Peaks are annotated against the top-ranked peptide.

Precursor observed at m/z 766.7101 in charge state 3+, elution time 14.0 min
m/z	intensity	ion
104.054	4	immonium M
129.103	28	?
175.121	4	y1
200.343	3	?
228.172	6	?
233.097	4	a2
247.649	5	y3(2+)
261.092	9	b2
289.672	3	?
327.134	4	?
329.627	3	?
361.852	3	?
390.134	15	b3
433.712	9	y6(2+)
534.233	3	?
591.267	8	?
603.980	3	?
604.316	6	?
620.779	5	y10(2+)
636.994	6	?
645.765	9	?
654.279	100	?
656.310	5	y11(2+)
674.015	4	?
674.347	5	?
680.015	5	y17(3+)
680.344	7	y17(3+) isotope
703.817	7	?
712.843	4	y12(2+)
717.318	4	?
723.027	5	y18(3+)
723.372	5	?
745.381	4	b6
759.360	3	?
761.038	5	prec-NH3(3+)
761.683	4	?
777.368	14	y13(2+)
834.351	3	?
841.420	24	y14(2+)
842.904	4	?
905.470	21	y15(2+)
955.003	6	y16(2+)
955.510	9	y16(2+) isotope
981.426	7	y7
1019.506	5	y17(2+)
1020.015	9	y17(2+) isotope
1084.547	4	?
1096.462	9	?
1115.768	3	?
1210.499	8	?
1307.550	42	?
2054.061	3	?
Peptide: MEEVKKEIAATSDEQDYRR 0.99
PTMs: none
Precursor error: +5.5 ppm
From protein: DUF1640 domain-containing protein (GFC01_01410, A0A6N7IMW1)
Location: 1-19
Neutral mass: 2297.108 Da
Order not fixed by the main ion series: A10-S12, E14-D16, Y17-R18

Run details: Sample from Desulfofundulus sp. TPOSR. Sample details: strain: TPOSR (DSM 110707); genome: GCF_011393055.1; material: cells; treatment: methanol (20 mM) as electron donor; time: mid-exponential phase. Digestion was done with trypsin. The instrument was Orbitrap Exploris 480, and the fragmentation method was HCD.